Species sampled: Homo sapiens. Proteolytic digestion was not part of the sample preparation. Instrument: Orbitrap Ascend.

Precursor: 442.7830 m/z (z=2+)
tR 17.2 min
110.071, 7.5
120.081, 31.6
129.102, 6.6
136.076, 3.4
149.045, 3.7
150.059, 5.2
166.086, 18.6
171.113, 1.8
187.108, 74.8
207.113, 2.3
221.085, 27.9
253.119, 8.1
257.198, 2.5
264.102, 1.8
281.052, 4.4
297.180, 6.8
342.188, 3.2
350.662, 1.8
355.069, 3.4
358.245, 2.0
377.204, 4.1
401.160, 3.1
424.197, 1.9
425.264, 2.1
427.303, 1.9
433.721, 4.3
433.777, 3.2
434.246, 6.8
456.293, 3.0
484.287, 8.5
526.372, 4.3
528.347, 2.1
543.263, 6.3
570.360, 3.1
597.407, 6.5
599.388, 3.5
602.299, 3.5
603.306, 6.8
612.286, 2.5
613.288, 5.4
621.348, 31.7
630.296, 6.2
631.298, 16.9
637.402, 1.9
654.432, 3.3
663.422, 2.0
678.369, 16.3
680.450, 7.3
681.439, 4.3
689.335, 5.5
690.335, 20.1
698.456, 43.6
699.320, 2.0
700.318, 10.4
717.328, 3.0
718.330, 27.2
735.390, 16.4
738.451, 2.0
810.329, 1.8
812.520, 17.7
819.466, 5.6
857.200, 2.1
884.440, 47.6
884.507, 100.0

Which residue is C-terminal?
Alanine, i.e. A.

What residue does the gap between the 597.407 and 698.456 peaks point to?
The difference is 101.049, which corresponds to threonine (T), residue mass 101.048.

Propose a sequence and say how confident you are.
* KKVAVATPA (confidence 99%)

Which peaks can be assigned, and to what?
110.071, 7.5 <none>
120.081, 31.6 <none>
129.102, 6.6 <none>
136.076, 3.4 <none>
149.045, 3.7 <none>
150.059, 5.2 <none>
166.086, 18.6 <none>
171.113, 1.8 <none>
187.108, 74.8 <y2>
207.113, 2.3 <none>
221.085, 27.9 <none>
253.119, 8.1 <none>
257.198, 2.5 <b2>
264.102, 1.8 <none>
281.052, 4.4 <none>
297.180, 6.8 <none>
342.188, 3.2 <none>
350.662, 1.8 <none>
355.069, 3.4 <none>
358.245, 2.0 <none>
377.204, 4.1 <none>
401.160, 3.1 <none>
424.197, 1.9 <none>
425.264, 2.1 <none>
427.303, 1.9 <b4>
433.721, 4.3 <none>
433.777, 3.2 <prec-H2O²⁺>
434.246, 6.8 <none>
456.293, 3.0 <none>
484.287, 8.5 <none>
526.372, 4.3 <b5>
528.347, 2.1 <none>
543.263, 6.3 <none>
570.360, 3.1 <none>
597.407, 6.5 <b6>
599.388, 3.5 <none>
602.299, 3.5 <none>
603.306, 6.8 <none>
612.286, 2.5 <none>
613.288, 5.4 <none>
621.348, 31.7 <none>
630.296, 6.2 <none>
631.298, 16.9 <none>
637.402, 1.9 <none>
654.432, 3.3 <none>
663.422, 2.0 <none>
678.369, 16.3 <none>
680.450, 7.3 <b7-H2O>
681.439, 4.3 <none>
689.335, 5.5 <none>
690.335, 20.1 <none>
698.456, 43.6 <b7>
699.320, 2.0 <none>
700.318, 10.4 <none>
717.328, 3.0 <none>
718.330, 27.2 <none>
735.390, 16.4 <none>
738.451, 2.0 <y8-H2O>
810.329, 1.8 <none>
812.520, 17.7 <none>
819.466, 5.6 <none>
857.200, 2.1 <none>
884.440, 47.6 <none>
884.507, 100.0 <none>
Probably co-isolated: GQRGSGSSF, charge 2, m/z 441.71; its peaks: 166.086 [y1] | 253.119 [y2] | 342.188 [b3] | 543.263 [b6] | 630.296 [b7] | 717.328 [b8]